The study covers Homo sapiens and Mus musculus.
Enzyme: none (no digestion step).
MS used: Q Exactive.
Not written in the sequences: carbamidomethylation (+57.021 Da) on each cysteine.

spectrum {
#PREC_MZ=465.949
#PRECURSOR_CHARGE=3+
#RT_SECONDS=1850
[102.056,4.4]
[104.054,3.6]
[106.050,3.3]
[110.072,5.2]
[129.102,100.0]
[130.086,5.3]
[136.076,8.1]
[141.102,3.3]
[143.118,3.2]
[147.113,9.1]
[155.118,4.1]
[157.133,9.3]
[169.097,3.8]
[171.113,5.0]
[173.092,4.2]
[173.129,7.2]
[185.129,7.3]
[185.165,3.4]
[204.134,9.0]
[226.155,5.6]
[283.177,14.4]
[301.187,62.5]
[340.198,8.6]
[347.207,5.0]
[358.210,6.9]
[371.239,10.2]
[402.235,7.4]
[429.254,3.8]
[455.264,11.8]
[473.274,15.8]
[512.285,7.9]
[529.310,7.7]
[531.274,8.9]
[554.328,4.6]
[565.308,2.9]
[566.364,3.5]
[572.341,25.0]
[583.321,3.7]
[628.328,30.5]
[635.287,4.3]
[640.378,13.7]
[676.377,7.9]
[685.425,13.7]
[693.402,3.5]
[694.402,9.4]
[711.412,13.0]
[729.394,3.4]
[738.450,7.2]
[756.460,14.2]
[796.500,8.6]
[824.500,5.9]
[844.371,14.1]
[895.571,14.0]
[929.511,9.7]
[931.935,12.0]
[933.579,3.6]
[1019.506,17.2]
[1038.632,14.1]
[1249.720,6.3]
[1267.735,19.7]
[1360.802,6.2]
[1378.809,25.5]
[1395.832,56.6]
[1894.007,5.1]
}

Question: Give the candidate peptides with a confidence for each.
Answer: KGATPGKALVATPGK - 99%

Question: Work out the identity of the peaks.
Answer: 129.102 is y_1-H2O, 130.086 is y_1-NH3, 143.118 is internal-VA-CO, 147.113 is y_1, 157.133 is internal-AL-CO, 169.097 is b_2-NH3, 171.113 is internal-VA, 173.092 is internal-AT, 185.129 is internal-AL, 204.134 is y_2, 283.177 is y_3-H2O, 301.187 is y_3, 340.198 is b_4-H2O, 347.207 is b_8-H2O^2+, 358.210 is b_4, 402.235 is y_4, 455.264 is b_5, 473.274 is y_5, 512.285 is b_6, 554.328 is y_6-H2O, 566.364 is internal-PGKALV, 572.341 is y_6, 640.378 is b_7, 685.425 is y_7, 693.402 is b_8-H2O, 711.412 is b_8, 738.450 is y_8-H2O, 756.460 is y_8, 796.500 is a_9, 824.500 is b_9, 1038.632 is y_11, 1249.720 is b_14, 1267.735 is y_14, 1395.832 is p

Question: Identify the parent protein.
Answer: Nucleolin (NCL, P19338, Homo sapiens), residues 110 to 124.